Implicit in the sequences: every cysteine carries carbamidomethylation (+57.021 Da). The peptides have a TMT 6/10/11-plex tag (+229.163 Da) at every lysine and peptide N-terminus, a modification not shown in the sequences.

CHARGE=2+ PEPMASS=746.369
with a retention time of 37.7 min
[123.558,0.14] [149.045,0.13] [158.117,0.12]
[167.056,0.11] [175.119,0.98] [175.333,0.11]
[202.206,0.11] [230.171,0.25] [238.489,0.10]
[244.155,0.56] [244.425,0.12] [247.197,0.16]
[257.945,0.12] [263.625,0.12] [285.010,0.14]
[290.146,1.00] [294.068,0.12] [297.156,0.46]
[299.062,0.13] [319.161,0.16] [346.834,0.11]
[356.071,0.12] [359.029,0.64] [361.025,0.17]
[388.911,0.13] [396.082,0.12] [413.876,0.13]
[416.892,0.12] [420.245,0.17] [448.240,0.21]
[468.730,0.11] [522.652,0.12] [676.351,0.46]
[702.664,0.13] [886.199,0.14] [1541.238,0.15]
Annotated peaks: no ion series assigned
Candidates: unassigned
Measured neutral mass: 1490.723 Da

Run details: Material from Mus musculus was analysed. The proteins had been digested by trypsin. For these measurements the instrument was Q Exactive and fragmentation was done by HCD.